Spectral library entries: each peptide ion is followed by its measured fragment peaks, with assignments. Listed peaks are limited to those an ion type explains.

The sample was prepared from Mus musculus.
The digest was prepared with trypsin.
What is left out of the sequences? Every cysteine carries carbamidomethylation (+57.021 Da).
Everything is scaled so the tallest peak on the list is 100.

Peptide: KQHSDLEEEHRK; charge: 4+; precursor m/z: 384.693
101.071; 13 = Q immonium
102.055; 61 = E immonium
110.072; 100 = H immonium
129.102; 59 = y(1)-H2O+
130.086; 13 = y(1)-NH3+
147.112; 16 = y(1)+
189.101; 26 = b(3)-NH3++
220.640; 37 = y(3)++
225.098; 15 = internal HS
239.150; 11 = b(2)-H2O+
240.133; 11 = b(2)-NH3+
276.156; 32 = y(4)-H2O++
285.163; 13 = y(4)++
290.129; 40 = b(5)-NH3++
303.214; 23 = y(2)+
340.677; 14 = y(5)-H2O++
349.683; 10 = y(5)++
377.194; 19 = b(3)-NH3+
380.438; 41 = precursor-NH3++++
380.687; 31 = precursor-NH3++++ isotope
405.199; 31 = y(6)-H2O++
411.191; 9 = b(7)-NH3++
414.205; 16 = y(6)++
440.279; 34 = y(3)+
461.734; 13 = y(7)-H2O++
463.885; 19 = b(11)+++
464.219; 33 = b(4)-NH3+
470.746; 25 = y(7)++
528.260; 14 = y(8)++
562.768; 9 = y(9)-H2O++
569.313; 25 = y(4)+
571.774; 19 = y(9)++
579.256; 13 = b(5)-NH3+
680.349; 12 = y(5)-H2O+
698.359; 28 = y(5)+
827.403; 15 = y(6)+
Conf.: secure